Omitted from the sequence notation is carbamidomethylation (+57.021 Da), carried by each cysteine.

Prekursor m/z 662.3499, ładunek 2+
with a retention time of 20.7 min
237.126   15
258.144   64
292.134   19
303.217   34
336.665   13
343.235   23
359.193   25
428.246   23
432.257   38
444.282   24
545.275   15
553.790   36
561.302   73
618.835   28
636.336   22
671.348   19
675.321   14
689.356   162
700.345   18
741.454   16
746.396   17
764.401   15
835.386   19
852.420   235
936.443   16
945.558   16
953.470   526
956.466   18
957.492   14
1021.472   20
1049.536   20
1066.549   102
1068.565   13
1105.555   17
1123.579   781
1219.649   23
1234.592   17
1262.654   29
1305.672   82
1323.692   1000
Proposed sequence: SLGLTYQEEKR
P(correct): 0.99
Next best: -
Precursor mass error: +1.7 ppm | Backbone bonds with an ion: 9 of 10 | Precursor neutral mass: 1322.685 Da | Residues whose order the peaks leave open: K10-R11
Marked peaks: 303.217 -> y2 +KR | 432.257 -> y3 +E | 561.302 -> y4 +E | 689.356 -> y5 +Q | 852.420 -> y6 +Y | 953.470 -> y7 +T | 1066.549 -> y8 +L | 1123.579 -> y9 +G | 618.835 -> y10++ +L | 258.144 -> b3 +SLG | 1021.472 -> b9 | 671.348 -> y5-H2O | 336.665 -> y5-NH3++ | 835.386 -> y6-NH3 | 936.443 -> y7-NH3 | 1049.536 -> y8-NH3 | 1105.555 -> y9-H2O | 1219.649 -> y10-NH3 | 1323.692 -> p

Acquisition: Species of origin: Flavobacterium johnsoniae. Protease for the digest: trypsin. The instrument used was timsTOF Pro.